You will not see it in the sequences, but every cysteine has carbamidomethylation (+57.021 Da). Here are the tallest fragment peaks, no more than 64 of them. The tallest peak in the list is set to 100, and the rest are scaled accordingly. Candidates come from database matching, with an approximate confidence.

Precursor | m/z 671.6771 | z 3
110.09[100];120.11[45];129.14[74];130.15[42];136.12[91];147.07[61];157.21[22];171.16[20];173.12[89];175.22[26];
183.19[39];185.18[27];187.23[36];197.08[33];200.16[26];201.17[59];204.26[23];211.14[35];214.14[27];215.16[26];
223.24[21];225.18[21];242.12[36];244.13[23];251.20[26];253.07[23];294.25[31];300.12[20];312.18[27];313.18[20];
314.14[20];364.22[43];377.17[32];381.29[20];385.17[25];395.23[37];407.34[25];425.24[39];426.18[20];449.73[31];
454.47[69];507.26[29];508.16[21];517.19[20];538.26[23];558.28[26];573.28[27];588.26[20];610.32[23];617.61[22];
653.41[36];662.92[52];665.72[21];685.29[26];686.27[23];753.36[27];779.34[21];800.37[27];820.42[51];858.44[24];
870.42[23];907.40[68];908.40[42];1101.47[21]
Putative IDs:
- EQHITGLHYNPITNTFK (almost certain, 98%)
Modified residues: none | Chemical formula: C91H137N25O27 | Mass error: -1.0 ppm | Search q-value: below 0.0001 | Neutral mass: 2012.009 Da
Explained peaks: immonium H (110.09) | immonium Y (136.12) | y1-H2O (129.14) | y1 (147.07) | y7 (820.42) | immonium F (120.11) | y3 (395.23) | b3-H2O or y3-H2O (377.17) | y2 (294.25) | y13^2 or b13^2 (753.36) | y5 (610.32) | b7 (779.34) | b10-H2O^2 (588.26)

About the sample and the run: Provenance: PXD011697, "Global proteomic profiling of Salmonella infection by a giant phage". The analysed material came from Salmonella phage SPN3US. Sample details: material: cells; medium: M9CA medium with glucose. Digestion protease: trypsin. The measurements were made on Orbitrap Fusion Lumos. Fragment tolerance: 0.5 m/z.